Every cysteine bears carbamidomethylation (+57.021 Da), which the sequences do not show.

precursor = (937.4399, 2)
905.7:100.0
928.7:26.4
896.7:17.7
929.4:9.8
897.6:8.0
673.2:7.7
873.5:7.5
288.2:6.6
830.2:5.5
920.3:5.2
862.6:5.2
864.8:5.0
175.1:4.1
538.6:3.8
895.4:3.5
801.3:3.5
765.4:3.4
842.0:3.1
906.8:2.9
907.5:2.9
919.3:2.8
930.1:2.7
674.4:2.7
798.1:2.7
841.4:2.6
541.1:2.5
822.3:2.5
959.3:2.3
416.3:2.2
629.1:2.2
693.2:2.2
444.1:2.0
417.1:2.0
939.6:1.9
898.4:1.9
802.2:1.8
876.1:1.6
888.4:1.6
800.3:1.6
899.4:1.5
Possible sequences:
  KSEVNDKNHEM[Oxidation]EEIR 99%
Calculated monoisotopic mass: 1872.8636 Da
Precursor error: +0.9 ppm
Explained intensity: 22%
Source protein: Structural maintenance of chromosomes protein 1A (Smc1a, Q9CU62)
Location: 881-895
Protein's organism: Mus musculus
Marked peaks:
ion	m/z
y1	175.1
y2	288.2
y5	693.2
y6	822.3
y7	959.3
y12^2	765.4
y14^2	873.5
b4	444.1
b6	673.2
b7	801.3
b5-NH3	541.1
a4	416.3
precursor-NH3^2	929.4
b6 M+1	674.4
b7 M+1	802.2

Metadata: The specimen is from Mus musculus. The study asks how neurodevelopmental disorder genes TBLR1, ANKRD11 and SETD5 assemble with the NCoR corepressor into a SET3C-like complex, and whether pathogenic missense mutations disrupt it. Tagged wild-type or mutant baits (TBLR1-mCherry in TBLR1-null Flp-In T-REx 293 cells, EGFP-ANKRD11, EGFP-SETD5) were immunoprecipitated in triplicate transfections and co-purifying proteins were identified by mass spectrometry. Proteolysis was carried out with trypsin. Tandem mass spectra were obtained by HCD. The fragment scans are low resolution (about ±0.5 m/z).